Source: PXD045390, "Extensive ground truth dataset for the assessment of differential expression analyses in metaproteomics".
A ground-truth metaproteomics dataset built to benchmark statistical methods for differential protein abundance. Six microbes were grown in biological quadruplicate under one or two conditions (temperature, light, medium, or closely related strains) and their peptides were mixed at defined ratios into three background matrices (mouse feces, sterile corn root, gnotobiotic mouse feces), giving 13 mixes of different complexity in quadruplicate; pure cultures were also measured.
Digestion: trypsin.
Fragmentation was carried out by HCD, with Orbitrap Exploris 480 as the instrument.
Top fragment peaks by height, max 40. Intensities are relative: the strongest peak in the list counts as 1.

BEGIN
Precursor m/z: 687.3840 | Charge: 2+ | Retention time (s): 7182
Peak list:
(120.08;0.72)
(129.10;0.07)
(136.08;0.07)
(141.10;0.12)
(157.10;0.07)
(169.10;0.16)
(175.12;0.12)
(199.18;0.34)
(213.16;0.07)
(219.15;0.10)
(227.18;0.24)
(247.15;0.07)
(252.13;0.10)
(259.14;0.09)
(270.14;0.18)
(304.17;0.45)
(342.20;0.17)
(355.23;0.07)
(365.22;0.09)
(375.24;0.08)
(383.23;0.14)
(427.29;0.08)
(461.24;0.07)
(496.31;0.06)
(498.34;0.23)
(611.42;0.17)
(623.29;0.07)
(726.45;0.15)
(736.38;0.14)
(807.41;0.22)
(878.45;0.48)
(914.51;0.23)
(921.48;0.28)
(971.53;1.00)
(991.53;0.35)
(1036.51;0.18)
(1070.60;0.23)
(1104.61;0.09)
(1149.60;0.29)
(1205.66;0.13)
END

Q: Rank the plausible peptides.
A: VGFVGGMDIPLIR 99%

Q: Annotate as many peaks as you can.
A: imm F at 120.08, a2+ at 129.10, b2+ at 157.10, y1+ at 175.12, int LI-CO at 199.18, int FV-CO at 219.15, int LI at 227.18, int FV at 247.15, b3+ at 304.17, y4+ at 498.34, y5+ at 611.42, y6+ at 726.45, y8+ at 914.51, y9+ at 971.53, y10+ at 1070.60

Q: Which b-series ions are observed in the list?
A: b2 and b3.

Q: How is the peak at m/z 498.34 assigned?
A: The peak at m/z 498.34 is y4+: the last 4 residues (PLIR), charge 1+.

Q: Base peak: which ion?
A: You are looking at y9+ at m/z 971.53, which corresponds to the last 9 residues (GGMDIPLIR), charge 1+.